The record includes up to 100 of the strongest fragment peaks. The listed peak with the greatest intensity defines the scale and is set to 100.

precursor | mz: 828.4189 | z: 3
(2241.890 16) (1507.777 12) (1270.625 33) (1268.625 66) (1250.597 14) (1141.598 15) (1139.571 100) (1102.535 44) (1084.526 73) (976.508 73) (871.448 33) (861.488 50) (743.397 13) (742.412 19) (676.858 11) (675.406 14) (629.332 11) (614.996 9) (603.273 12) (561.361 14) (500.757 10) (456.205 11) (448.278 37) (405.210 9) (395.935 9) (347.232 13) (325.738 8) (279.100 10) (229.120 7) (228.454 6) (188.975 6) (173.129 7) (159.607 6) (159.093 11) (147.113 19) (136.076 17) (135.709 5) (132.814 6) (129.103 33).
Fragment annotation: 129.103 (y1-H2O), 136.076 (Imm-Y), 147.113 (y1), 159.093 (Imm-W), 229.120 (ID internal), 279.100 (YD internal), 347.232 (y3), 448.278 (y4), 561.361 (y5), 629.332 (b6), 675.406 (y6), 742.412 (b7), 861.488 (y7), 871.448 (b8), 976.508 (y8), 1084.526 (b11-H2O), 1102.535 (b11), 1139.571 (y9), 1250.597 (y10-H2O), 1268.625 (y10)
Ranked matches: {"KIDGQSIESGSIEYDWNLTSLK": "99%"}
Elemental formula: C109H171N27O39
Calculated mass: 2482.2227 Da
Precursor error: +4.9 ppm
Share of listed intensity explained: 76%
Bond coverage: 13 of 21
From protein: Calreticulin-3 (CALR3, Q96L12)
Residues: 185-206
Species: Homo sapiens
Precursor neutral mass: 2482.235 Da
Stretches of unproven order: K1-S6, S9-S11, S20-L21

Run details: The material is from Homo sapiens. The fragments were produced by HCD.